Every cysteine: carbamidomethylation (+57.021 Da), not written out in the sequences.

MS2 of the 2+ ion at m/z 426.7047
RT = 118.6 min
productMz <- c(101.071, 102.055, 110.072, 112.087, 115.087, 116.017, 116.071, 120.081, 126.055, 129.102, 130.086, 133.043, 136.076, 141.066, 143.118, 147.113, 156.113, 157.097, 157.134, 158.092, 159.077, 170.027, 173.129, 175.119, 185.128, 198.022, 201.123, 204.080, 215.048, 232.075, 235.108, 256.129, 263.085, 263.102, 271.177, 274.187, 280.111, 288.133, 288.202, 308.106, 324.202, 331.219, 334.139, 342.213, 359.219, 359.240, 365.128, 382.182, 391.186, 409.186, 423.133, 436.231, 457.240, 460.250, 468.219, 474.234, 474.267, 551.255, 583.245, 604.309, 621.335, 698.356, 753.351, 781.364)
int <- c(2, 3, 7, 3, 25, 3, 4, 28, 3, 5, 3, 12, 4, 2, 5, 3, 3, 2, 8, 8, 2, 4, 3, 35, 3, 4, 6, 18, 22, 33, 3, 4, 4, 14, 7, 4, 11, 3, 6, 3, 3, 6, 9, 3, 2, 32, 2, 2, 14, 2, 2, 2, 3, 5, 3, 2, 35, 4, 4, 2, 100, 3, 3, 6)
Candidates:
1. ACFDAIR: 99%
Mods: only the fixed ones
Intensity explained: 70%
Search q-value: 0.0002
Protein match: Isocitrate dehydrogenase [NAD] subunit, mitochondrial (bma-idha-1, A0A0K0IYX3)
Location: 323-329
Observed mass: 851.395 Da
Explained peaks:
ion	m/z
y5	621.335
y1	175.119
y4	474.267
b2	232.075
y3	359.240
imm(F)	120.081
a2	204.080
y6²⁺	391.186
FD internal	263.102
imm(C(cam))	133.043
CF-CO internal	280.111
FDA internal	334.139
AI-CO internal	157.134
y1-NH3	158.092
y2-NH3	271.177
y6	781.364
y2	288.202
y3-NH3	342.213
y4-NH3	457.240
FD-CO internal	235.108
AI internal	185.128
CF internal	308.106
imm(R-NH3)	112.087
CFD internal	423.133
y5-NH3	604.309
y6-H2O²⁺	382.182

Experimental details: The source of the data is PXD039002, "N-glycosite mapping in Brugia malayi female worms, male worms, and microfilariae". Species of origin: Brugia malayi. Sample conditions: material: whole worms; time: adult male; treatment: PNGase F deglycosylation in 18O water; extract: total tryptic peptides (no enrichment). The protease used was trypsin. Mass spectrometer: Q Exactive.